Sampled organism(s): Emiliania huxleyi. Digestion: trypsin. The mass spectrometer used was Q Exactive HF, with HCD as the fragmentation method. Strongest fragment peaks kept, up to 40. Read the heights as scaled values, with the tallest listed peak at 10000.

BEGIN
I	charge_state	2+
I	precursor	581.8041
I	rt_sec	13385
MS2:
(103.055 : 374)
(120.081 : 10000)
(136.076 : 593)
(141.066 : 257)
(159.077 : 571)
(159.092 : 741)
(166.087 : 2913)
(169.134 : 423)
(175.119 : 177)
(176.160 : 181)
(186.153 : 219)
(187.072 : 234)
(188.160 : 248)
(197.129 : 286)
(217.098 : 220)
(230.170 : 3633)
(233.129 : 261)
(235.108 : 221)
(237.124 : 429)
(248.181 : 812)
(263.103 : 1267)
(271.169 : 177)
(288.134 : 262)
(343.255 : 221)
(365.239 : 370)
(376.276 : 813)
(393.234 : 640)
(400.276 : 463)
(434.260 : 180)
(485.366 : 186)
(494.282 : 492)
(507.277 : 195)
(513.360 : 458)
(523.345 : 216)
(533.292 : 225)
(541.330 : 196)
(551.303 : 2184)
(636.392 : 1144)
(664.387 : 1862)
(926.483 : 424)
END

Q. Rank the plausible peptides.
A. {"[TMT6plex]-YTGLFDAF": 0.99}

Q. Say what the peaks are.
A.
* 166.087 = y1+
* 237.124 = y2+
* 393.234 = b1+
* 494.282 = b2+
* 551.303 = b3+
* 664.387 = b4+
* 926.483 = b6+
* 533.292 = b3-H2O+
* 365.239 = a1+
* 636.392 = a4+
* 141.066 = int. TG-H2O
* 159.077 = int. TG
* 187.072 = int. DA
* 235.108 = int. FD-CO
* 263.103 = int. FD
* 120.081 = imm. F
* 136.076 = imm. Y
* 230.170 = intact tag

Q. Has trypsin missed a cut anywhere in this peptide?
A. No, none.

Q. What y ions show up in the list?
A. y1 and y2.

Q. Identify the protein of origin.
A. Mitochondrial carrier protein (EMIHUDRAFT_437063, R1BUP9), residues 164 to 171.